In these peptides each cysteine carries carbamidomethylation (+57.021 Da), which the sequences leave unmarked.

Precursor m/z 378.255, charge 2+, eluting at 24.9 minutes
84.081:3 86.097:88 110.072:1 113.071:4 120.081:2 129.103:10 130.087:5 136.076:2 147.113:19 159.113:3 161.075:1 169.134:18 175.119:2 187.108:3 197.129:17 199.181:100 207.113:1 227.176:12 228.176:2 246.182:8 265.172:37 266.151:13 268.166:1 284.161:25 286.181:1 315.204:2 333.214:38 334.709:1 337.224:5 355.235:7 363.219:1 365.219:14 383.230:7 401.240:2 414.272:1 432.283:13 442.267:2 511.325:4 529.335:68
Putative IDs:
1. LIPVSVK	70%
2. IIPVSVK	30%
Observed mass: 754.495 Da
Peak annotations for the first candidate:
147.113  y1
246.182  y2
333.214  y3
432.283  y4
529.335  y5
265.172  y5²⁺
227.176  b2
129.103  y1-H2O
130.087  y1-NH3
315.204  y3-H2O
414.272  y4-H2O
511.325  y5-H2O
199.181  a2
159.113  internal-VS-CO
169.134  internal-PV-CO
187.108  internal-VS
197.129  internal-PV
266.151  internal-PVS-H2O
284.161  internal-PVS
383.230  internal-PVSV
84.081  imm(K-NH3)
86.097  imm(L/I)

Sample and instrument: The biological source of the sample is Arabidopsis thaliana. Sample conditions: material: whole seedlings; time: 11 days old. The digest was prepared with trypsin. Instrument: Orbitrap Fusion Lumos (fragmentation by HCD).